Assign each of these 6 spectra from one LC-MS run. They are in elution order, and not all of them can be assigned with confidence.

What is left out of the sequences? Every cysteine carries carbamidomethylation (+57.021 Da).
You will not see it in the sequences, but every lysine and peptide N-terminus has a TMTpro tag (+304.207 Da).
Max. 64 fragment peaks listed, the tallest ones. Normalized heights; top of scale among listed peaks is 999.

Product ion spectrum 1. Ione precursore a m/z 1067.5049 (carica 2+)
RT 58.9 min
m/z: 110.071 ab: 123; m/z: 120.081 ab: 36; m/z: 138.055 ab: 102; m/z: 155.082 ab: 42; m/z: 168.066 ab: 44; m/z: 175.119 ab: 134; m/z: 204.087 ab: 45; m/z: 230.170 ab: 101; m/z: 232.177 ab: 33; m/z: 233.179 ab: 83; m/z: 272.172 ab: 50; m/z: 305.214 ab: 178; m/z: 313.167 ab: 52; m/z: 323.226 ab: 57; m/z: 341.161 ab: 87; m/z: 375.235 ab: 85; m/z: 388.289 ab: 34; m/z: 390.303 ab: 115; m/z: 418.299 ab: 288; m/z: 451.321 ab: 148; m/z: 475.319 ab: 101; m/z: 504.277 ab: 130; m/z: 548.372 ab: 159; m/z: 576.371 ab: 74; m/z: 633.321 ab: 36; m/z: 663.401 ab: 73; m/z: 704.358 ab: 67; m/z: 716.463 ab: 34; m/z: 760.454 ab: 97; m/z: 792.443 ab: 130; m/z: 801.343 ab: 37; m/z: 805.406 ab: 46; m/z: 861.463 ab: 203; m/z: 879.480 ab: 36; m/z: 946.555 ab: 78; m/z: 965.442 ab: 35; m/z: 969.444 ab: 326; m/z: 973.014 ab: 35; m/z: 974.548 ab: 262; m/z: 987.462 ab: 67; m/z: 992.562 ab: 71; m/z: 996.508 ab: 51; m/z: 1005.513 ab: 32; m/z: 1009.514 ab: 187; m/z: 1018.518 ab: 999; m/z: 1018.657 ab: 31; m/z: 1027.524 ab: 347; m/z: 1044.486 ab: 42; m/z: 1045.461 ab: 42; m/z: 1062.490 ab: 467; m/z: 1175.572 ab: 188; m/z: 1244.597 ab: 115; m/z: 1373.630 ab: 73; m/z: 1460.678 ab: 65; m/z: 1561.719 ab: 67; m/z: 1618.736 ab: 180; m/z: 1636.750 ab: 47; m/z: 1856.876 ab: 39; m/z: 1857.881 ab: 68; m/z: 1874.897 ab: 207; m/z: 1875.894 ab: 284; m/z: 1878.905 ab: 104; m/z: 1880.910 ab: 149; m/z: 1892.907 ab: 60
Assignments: 175.119: y1+; 305.214: cleaved tag; 375.235: y3+; 390.303: a1+; 418.299: b1+; 475.319: b2+; 504.277: y4+; 548.372: a3+; 576.371: b3+; 633.321: y5+; 663.401: b4+; 704.358: y6+; 792.443: b5+; 805.406: y7+; 861.463: b6-H3PO4+; 965.442: y8+; 974.548: b7-H3PO4+; 1018.518: precursor-H3PO4++; 1044.486: y9-H2O+; 1045.461: y9-NH3+; 1062.490: y9+; 1175.572: y10+; 1244.597: y11-H3PO4+; 1373.630: y12-H3PO4+; 1460.678: y13-H3PO4+; 1561.719: y14-H3PO4+; 1618.736: y15-H3PO4+
Likeliest peptide: LGTSES[+79.9663]LPCTAEELSR
How sure: very high, 99%
Modified residues: phosphorylation on S6
Protein match: Serine/threonine-protein kinase D2 (PRKD2, Q9BZL6)
Stretches of unproven order: L14-S15

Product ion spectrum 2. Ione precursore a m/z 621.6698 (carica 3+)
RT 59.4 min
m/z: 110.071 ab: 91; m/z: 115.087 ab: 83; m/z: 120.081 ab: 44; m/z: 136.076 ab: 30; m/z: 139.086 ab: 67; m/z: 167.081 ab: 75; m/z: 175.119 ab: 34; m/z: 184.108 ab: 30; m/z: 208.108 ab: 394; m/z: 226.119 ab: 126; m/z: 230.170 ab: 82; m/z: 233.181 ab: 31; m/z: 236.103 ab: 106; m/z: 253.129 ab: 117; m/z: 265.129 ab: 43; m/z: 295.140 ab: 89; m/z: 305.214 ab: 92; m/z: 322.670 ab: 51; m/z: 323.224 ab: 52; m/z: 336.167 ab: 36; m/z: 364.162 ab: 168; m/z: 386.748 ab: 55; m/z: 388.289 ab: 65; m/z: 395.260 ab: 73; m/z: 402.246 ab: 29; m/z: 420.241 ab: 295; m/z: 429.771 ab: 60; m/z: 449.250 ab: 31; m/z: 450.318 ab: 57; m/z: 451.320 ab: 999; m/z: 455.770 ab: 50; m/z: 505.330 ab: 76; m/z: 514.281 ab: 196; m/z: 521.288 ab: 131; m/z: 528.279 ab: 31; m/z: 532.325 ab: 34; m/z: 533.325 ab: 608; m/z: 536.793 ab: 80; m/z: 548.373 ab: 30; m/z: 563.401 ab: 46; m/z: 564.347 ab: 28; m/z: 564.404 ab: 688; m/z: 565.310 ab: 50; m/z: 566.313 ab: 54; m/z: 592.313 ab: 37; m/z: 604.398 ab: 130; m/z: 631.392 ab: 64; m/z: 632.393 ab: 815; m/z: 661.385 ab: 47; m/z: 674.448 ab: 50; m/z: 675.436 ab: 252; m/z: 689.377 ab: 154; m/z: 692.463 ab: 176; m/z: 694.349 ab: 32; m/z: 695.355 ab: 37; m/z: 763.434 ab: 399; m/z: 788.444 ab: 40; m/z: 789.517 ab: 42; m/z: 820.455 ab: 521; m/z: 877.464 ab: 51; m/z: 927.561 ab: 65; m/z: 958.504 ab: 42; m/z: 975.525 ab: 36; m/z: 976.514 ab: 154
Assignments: 226.119: internal-PQ; 305.214: cleaved tag; 386.748: y4-NH3++; 395.260: y4++; 420.241: b1+; 429.771: y5-H3PO4++; 451.320: y1+; 505.330: a2+; 533.325: b2+; 564.404: y2+; 604.398: a3+; 632.393: b3+; 674.448: y3-H2O+; 675.436: y3-NH3+; 692.463: y3+; 763.434: b4+; 789.517: y4+; 820.455: b5+; 976.514: b7-H3PO4+
Likeliest peptide: DLVMGSS[+79.9663]PQLK
How sure: high, 95%
Modified residues: phosphorylation on S7
Protein match: Ankyrin repeat domain-containing protein SOWAHC (SOWAHC, Q53LP3)
Stretches of unproven order: S6-S7

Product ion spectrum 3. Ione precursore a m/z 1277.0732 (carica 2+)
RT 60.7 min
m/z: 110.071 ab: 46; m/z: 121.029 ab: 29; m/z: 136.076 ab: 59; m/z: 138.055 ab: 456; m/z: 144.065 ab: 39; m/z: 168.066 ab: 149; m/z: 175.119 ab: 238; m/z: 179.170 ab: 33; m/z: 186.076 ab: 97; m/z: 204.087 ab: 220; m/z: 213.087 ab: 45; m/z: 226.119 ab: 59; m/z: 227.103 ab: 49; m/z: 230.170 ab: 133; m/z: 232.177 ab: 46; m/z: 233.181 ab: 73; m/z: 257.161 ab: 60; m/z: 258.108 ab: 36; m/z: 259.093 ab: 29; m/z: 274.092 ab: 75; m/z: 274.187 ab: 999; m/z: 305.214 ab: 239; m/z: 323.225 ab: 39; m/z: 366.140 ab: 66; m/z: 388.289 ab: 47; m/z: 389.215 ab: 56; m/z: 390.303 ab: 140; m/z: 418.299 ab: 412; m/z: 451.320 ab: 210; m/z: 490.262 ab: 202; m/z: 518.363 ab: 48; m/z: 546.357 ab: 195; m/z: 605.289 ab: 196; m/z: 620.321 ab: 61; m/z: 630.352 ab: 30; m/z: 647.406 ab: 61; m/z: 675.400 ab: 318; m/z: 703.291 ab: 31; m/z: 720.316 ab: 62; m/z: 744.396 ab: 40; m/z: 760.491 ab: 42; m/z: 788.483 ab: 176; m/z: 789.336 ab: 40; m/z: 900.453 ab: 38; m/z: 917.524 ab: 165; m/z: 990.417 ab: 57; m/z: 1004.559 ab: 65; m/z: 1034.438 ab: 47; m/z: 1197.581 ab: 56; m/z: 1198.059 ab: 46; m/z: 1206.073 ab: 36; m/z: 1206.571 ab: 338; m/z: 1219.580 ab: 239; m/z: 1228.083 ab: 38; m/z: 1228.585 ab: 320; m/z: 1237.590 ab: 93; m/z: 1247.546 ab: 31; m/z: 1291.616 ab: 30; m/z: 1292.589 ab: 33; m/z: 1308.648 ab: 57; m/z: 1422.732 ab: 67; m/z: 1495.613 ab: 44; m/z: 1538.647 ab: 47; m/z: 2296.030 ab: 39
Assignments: 175.119: y1+; 257.161: y2-NH3+; 258.108: internal-QE; 274.187: y2+; 305.214: cleaved tag; 389.215: y3+; 390.303: a1+; 418.299: b1+; 490.262: y4+; 518.363: a2+; 546.357: b2+; 605.289: y5+; 647.406: a3+; 675.400: b3+; 703.291: y6-NH3+; 720.316: y6+; 760.491: a4+; 788.483: b4+; 789.336: y7-H3PO4+; 917.524: b5+; 1004.559: b6+; 1034.438: y10-H3PO4+; 1228.083: precursor-H3PO4++; 1291.616: b9-NH3+; 1308.648: b9+; 1538.647: y15-H3PO4+
Likeliest peptide: LQELESCSGLGSTS[+79.9663]DDTDVR
How sure: high, 85%
Also possible: LQELESCSGLGS[+79.9663]TSDDTDVR, very low, 10%
The doubt is over which residue is modified.
Modified residues: phosphorylation on S14
Protein match: GTPase-activating protein and VPS9 domain-containing protein 1 (GAPVD1, Q14C86)
Stretches of unproven order: C7-G9, L10-S14

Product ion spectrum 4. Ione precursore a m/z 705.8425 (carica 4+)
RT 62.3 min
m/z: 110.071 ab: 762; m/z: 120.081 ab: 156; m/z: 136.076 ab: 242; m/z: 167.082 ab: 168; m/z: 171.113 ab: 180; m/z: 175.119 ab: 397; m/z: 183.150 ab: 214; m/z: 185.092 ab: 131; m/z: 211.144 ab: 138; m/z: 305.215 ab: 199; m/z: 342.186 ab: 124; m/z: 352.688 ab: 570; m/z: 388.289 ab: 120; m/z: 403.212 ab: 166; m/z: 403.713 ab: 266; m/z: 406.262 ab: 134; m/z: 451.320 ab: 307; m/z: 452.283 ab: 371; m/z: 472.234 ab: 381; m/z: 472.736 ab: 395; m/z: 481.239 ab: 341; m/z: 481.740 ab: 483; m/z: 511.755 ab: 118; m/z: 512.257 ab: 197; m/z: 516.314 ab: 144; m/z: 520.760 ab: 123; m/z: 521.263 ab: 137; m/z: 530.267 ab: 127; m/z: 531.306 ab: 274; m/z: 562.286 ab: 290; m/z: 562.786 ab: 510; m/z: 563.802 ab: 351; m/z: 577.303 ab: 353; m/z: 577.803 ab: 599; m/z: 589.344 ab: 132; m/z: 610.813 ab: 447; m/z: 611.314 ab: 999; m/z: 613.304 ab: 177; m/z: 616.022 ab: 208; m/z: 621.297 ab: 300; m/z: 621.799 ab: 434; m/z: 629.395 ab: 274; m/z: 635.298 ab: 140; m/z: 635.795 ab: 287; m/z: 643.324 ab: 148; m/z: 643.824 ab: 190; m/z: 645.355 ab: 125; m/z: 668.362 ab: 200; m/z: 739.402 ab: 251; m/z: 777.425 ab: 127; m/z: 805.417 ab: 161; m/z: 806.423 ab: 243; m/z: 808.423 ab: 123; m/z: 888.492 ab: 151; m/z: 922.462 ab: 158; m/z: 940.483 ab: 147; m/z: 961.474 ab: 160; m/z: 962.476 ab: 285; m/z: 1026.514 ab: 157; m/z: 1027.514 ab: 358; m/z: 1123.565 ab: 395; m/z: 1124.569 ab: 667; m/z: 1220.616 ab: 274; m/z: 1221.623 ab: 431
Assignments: 110.071: H immonium; 120.081: F immonium; 175.119: y1+; 305.215: cleaved tag; 342.186: internal-PLM; 352.688: b3++; 403.212: b4++; 452.283: b1+; 481.239: b6-H3PO4++; 531.306: y4+; 562.286: y10++; 589.344: b2+; 610.813: y11++; 635.298: b8++; 668.362: y5+; 739.402: y6+; 777.425: a4+; 805.417: b4+; 922.462: y8-NH3+; 961.474: b6-H3PO4+; 1026.514: y9+; 1123.565: y10+; 1220.616: y11+
Likeliest peptide: FHDTSS[+79.9663]PLMVTPPSAEAHWAVR
How sure: moderate, 70%
Also possible: FHDTS[+79.9663]SPLMVTPPSAEAHWAVR, very low, 30%
The doubt is over which residue is modified.
Protein match: Epidermal growth factor receptor substrate 15-like 1 (EPS15L1, Q9UBC2)

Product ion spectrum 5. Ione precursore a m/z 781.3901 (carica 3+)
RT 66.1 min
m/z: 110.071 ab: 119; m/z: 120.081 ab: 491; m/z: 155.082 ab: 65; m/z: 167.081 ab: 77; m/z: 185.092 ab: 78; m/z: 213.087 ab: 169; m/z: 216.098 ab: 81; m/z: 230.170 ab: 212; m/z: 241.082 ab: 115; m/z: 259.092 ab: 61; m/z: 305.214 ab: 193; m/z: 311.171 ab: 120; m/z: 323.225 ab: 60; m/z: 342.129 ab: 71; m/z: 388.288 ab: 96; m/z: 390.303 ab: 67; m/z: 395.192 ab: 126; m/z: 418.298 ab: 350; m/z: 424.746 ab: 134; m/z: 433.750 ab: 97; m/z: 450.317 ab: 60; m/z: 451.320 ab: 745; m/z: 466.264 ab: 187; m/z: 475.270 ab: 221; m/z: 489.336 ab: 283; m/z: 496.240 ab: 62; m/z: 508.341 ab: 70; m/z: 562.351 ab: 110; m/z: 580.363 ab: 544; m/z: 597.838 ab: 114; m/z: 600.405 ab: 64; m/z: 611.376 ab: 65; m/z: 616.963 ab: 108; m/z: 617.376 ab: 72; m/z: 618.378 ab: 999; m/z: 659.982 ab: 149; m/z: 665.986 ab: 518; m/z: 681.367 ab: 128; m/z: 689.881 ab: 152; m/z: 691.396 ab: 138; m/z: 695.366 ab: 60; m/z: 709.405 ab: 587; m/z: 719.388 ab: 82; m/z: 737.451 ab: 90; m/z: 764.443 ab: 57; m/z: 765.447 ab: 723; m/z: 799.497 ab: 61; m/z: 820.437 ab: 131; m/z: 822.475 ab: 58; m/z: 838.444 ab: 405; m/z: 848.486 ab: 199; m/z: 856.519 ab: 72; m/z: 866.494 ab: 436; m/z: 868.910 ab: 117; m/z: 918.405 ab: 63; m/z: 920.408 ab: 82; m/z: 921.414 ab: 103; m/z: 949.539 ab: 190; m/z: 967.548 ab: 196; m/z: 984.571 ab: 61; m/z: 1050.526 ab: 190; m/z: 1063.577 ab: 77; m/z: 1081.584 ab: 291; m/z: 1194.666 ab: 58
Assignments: 120.081: F immonium; 216.098: internal-TN; 241.082: internal-EE-H2O; 259.092: internal-EE; 305.214: cleaved tag; 390.303: a1+; 418.298: b1+; 451.320: y1+; 489.336: b2+; 562.351: y2-H2O+; 580.363: y2+; 618.378: b3+; 691.396: y3-H2O+; 709.405: y3+; 737.451: a4+; 765.447: b4+; 820.437: y4-H2O+; 838.444: y4+; 848.486: b5-H2O+; 866.494: b5+; 949.539: b6-H2O+; 967.548: b6+; 1050.526: y6-H3PO4+; 1063.577: b7-H2O+; 1081.584: b7+; 1194.666: b8+
Likeliest peptide: IAEFTTNLT[+79.9663]EEEEK
How sure: very high, 99%
Modified residues: phosphorylation on T9
Protein match: Myosin-9 (MYH9, P35579)
Stretches of unproven order: T9-E10

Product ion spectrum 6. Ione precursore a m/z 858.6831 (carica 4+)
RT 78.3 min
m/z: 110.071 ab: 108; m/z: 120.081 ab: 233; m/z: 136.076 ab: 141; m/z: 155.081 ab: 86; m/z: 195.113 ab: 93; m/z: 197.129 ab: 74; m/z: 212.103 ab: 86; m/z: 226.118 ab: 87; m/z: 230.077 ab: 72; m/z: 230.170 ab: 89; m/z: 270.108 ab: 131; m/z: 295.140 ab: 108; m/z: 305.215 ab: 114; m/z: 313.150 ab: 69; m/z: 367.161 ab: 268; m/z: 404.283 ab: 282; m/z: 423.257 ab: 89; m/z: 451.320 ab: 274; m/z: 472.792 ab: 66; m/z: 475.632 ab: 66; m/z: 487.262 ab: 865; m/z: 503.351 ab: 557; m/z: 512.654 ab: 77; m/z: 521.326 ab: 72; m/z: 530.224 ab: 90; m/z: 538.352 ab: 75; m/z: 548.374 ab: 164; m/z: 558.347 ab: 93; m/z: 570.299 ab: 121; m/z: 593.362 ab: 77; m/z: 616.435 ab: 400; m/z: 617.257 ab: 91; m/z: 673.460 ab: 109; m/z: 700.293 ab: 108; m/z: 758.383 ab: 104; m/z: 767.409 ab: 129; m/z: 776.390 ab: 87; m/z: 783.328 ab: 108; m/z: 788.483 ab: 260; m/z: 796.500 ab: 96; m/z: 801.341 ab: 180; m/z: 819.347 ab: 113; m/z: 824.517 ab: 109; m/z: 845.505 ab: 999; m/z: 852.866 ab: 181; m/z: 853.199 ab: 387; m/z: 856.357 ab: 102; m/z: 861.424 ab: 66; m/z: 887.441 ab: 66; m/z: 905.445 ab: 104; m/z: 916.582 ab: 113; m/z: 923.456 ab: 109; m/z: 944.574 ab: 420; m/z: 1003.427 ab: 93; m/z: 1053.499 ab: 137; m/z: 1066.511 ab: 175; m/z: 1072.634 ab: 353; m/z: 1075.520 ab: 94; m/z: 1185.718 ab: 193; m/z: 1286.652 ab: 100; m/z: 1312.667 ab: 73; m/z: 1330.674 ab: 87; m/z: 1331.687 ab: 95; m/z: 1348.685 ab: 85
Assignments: 120.081: F immonium; 136.076: Y immonium; 155.081: internal-PG; 195.113: internal-PP; 212.103: internal-PGG; 230.077: internal-GDG; 270.108: internal-PGD; 305.215: cleaved tag; 313.150: internal-TPGG; 367.161: internal-PPGD; 404.283: b1+; 487.262: y5+; 503.351: b2+; 530.224: internal-PPGDY; 570.299: y6-H3PO4+; 616.435: b3+; 617.257: internal-PPGDYS; 673.460: b4+; 758.383: y8-H3PO4+; 788.483: b5+; 845.505: b6+; 856.357: y8+; 905.445: y9-H3PO4+; 916.582: a7+; 944.574: b7+; 1003.427: y9+; 1072.634: b8+; 1185.718: b9+; 1330.674: y14-H3PO4+; 1331.687: y14-H3PO4+ isotope
Likeliest peptide: VVLGDGVQLPPGDYSTTPGGTLFSTT[+79.9663]PGGTR
How sure: moderate, 80%
Also possible: other, very low, 20%

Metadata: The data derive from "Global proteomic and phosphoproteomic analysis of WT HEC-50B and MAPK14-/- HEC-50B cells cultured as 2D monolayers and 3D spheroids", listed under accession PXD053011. The sample analysed here came from Homo sapiens. CSK lysis, reduction/alkylation, LysC/trypsin digestion, TMTpro 16plex labelling, pooling, high pH reversed-phase fractionation, Fe-NTA phosphopeptide enrichment; nanoLC on Aurora C18, 100 min gradient, Orbitrap Exploris 480 turboTMTpro, HCD. Proteins were subjected to digestion with trypsin. Instrument: Orbitrap Exploris 480; fragmentation: HCD.